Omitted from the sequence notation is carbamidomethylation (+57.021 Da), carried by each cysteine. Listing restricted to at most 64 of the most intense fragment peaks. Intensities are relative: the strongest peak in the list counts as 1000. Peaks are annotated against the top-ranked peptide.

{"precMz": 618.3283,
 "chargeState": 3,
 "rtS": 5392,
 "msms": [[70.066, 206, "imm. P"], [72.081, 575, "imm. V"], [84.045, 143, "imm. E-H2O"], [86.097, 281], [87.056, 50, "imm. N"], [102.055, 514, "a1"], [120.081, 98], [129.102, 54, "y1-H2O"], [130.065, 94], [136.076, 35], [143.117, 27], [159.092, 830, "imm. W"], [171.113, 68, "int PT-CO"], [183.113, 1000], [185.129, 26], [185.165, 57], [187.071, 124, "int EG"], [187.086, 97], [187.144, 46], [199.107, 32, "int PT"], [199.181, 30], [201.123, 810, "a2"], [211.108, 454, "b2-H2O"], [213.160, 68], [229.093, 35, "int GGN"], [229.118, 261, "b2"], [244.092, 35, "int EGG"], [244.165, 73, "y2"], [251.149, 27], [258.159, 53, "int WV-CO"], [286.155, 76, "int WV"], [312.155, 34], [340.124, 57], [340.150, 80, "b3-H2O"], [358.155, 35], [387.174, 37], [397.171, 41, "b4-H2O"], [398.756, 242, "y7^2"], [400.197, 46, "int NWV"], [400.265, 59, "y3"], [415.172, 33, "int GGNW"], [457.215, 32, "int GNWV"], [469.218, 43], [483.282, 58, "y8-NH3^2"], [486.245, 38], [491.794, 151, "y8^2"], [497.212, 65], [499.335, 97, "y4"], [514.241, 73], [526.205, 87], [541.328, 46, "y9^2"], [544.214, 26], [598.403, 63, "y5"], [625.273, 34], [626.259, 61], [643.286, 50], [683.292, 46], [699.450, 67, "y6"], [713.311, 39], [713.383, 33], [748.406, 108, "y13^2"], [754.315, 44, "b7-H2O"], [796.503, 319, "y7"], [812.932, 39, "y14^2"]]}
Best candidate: EVEGGNWVWPTVVRPK [0.99]
Modifications: none | Molecular formula: C86H129N23O23 | Theoretical neutral mass: 1851.9632 Da | Matched intensity: 69% | Residues whose order the peaks leave open: E1-V2, G4-W7, P15-K16

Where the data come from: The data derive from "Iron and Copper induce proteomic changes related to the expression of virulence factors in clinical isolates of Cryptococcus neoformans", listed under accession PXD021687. The material is from Cryptococcus neoformans VNI. Sample details: strain: clinical isolate 2807 (VNI); material: cytoplasmic protein extract of yeast cells; medium: minimal medium. Digest: trypsin. Instrument | Q Exactive HF.